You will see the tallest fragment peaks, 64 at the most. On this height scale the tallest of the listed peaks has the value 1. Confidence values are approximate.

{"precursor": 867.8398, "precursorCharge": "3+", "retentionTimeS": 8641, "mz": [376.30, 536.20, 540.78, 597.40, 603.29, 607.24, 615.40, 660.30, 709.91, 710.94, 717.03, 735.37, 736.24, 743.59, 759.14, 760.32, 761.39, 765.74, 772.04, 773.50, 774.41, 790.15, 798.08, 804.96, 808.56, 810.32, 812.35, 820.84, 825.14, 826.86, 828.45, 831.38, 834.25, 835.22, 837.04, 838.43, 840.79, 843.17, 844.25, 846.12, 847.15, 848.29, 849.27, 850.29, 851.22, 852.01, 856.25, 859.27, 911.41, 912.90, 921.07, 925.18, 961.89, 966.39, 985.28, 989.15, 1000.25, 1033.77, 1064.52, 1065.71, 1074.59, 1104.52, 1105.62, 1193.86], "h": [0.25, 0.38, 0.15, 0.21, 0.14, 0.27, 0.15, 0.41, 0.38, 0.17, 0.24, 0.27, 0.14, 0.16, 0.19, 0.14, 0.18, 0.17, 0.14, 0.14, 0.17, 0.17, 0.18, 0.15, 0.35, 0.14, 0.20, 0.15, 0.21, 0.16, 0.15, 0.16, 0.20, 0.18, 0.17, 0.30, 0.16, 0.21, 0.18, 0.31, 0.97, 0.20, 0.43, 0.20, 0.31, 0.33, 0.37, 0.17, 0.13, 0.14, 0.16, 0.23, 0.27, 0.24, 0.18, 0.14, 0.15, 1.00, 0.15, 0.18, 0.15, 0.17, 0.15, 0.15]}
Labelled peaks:
y1 +K[+229.1629]	376.30
y2 +C[+57.0215]	536.20
y3 +A	607.24
y4 +Q	735.37
y7 +ESL	1064.52
y12^2	761.39
b5	838.43
b7^2 +NQ	540.78
b8 +I	1193.86
b8^2	597.40
b13^2	834.25
b17^2	1033.77
y5-NH3	831.38
b10-H2O^2	660.30
b11-H2O^2	709.91
b16-H2O^2	989.15
y4+i	736.24
Best hit: [+229.1629]-LLLK[+42.0106]VNQIGSVTESLQAC[+57.0215]K[+229.1629], likely; alternatively [+229.1629]-LLLK[+42.0106]VNQIGSVTESIQAC[+57.0215]K[+229.1629], long shot
Neutral mass: 2600.498 Da

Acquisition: Sample from Homo sapiens. The protease here was trypsin. Acquisition: CID on Orbitrap Fusion. MS2 resolution: low (0.5 m/z tolerance).